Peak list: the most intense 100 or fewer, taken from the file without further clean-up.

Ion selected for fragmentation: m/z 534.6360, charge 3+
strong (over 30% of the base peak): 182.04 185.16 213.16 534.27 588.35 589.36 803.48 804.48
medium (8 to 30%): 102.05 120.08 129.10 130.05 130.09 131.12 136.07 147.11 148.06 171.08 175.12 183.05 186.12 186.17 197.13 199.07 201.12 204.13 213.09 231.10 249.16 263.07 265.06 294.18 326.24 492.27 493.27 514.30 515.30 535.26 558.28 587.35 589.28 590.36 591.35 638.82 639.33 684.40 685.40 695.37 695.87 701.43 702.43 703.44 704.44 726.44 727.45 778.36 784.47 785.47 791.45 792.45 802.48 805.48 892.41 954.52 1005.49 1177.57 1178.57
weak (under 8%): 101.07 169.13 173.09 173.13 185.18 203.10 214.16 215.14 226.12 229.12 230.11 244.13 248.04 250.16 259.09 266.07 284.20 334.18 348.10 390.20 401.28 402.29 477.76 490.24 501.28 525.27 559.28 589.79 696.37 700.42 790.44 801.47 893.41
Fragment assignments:
y1 +K	147.11
y2 +G	204.13
y8	778.36
y9 +N	892.41
y10 +I	1005.49
y12 +TA	1177.57
y13^2 +V	638.82
y14^2 +L	695.37
b2 +LV	213.16
b3 +L	326.24
y1-H2O	129.10
y1-NH3	130.09
y2-H2O	186.12
a2	185.16
internal PAG	226.12
a2 isotope	186.17
b2 isotope	214.16
y13^2 isotope	639.33
y14^2 isotope	695.87
y9 isotope	893.41
y12 isotope	1178.57
Possible peptides: {"LVLVTAINPTPAGEGK with a sodium ion in place of a proton (+21.982 Da); the site is not settled": 0.90}
Organism: Blautia producta
Precursor neutral mass: 1600.886 Da

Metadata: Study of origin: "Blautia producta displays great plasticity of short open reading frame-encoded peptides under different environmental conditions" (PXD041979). Sampled organism(s): Blautia producta ATCC 27340 = DSM 2950. enzyme=trypsin. Peptide fragmentation: HCD.